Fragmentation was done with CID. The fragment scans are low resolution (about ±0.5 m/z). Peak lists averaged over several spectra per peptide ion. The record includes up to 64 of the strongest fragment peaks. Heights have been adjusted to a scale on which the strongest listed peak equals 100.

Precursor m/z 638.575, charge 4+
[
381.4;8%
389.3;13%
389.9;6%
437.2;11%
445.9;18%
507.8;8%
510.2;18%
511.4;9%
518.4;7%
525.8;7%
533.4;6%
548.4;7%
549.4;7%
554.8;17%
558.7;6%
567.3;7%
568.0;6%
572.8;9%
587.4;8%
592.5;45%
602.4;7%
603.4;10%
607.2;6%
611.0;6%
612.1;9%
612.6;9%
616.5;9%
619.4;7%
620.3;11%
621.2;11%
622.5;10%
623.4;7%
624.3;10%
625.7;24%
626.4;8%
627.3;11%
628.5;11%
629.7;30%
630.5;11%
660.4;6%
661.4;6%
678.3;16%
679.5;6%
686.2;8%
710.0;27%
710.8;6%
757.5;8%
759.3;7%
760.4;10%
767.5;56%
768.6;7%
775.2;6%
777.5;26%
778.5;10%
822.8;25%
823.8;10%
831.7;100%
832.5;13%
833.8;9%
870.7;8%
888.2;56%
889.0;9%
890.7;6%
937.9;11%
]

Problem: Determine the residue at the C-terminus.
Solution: Arginine (R)

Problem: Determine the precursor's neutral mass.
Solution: 2550.271 Da = 4 × (m/z − 1.00728).

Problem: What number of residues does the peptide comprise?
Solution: 21 amino acid residues.

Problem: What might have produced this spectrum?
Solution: QHAIEVVLQDFQEEQPLEDKR (confidence 99%)

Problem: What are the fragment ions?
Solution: b7^2+ = 389.3 | b8^2+ = 445.9 | y8^2+ = 507.8 | y13^3+ = 554.8 | b10^2+ = 567.3 | y14^3+ = 592.5 | b6-17 = 661.4 | b6 = 678.3 | y11^2+ = 710.0 | y6 = 757.5 | b7-17 or b13-18^2+ = 760.4 | y12^2+ = 767.5 | b7 = 777.5 | b7 isotope = 778.5 | y13^2+ = 831.7 | b14^2+ = 833.8 | y14^2+ = 888.2 | b8 = 890.7

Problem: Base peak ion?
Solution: That's y13^2+ at m/z 831.7, in other words the last 13 residues (QDFQEEQPLEDKR), charge 2+.

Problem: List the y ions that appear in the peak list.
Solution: y6, y8, y11, y12, y13 and y14.